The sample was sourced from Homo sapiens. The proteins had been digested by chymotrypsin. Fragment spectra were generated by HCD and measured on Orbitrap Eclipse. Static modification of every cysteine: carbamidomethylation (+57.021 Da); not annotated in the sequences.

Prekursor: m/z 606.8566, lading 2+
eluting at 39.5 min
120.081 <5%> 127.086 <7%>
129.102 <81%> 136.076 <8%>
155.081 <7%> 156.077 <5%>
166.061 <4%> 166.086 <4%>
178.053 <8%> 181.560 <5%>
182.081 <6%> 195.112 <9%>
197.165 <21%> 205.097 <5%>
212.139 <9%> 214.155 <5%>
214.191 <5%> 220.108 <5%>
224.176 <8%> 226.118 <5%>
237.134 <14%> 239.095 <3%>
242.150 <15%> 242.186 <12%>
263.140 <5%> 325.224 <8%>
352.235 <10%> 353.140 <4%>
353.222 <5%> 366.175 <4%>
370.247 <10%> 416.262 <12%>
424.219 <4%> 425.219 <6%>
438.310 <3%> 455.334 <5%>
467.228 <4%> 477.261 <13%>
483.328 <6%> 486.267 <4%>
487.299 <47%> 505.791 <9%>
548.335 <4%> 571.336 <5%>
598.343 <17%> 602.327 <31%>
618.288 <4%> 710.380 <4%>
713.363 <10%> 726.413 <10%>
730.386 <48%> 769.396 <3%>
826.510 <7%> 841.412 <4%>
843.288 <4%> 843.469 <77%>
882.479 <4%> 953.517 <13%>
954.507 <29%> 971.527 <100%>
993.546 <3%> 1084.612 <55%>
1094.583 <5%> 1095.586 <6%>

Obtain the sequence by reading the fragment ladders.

The 2+ precursor ion, m/z 606.8566, has neutral mass 1211.699 Da.

Stepping through the y ions from the C-terminus, beginning from water plus a proton (19.018):
y 416.262: +397.244 = an unassigned stretch
y 487.299: +71.037 = A
y 602.327: +115.028 = D
y 730.386: +128.059 = Q
y 843.469: +113.083 = L/I
y 971.527: +128.058 = Q
y 1084.612: +113.085 = L/I
Mass difference, last y ion to MH+: 128.09 = K

b-ion series, N-terminus onward, starting at 1.007 (a proton):
b2 242.186: +241.179 = tentatively K + L/I, order unknown
b3 370.247: +128.061 = Q
b4 483.328: +113.081 = L/I
b6 726.413: +243.085 = tentatively D + Q, or E + N, or G + W, order unknown

Partial sequence: KLQLQDA<gap 397.244>. I and L are not distinguished.

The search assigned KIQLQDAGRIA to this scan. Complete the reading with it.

Gap 397.244 -> GRIA (397.244)
Peptide mass: 1211.699 Da (calculated).

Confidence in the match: strong, 95%
Identified fragments: 214.16 is internal IQ-CO, 214.19 is a2, 224.18 is b2-H2O, 242.15 is internal IQ, 242.19 is b2, 352.24 is b3-H2O, 353.22 is b3-NH3, 370.25 is b3, 416.26 is y4, 455.33 is a4, 477.26 is y9-H2O 2+, 483.33 is b4, 486.27 is y9 2+, 487.30 is y5, 505.79 is b9 2+, 598.34 is prec-NH3 2+, 602.33 is y6, 713.36 is y7-NH3, 726.41 is b6, 730.39 is y7, 843.47 is y8, 953.52 is y9-H2O, 954.51 is y9-NH3, 971.53 is y9, 993.55 is b9-NH3, 1084.61 is y10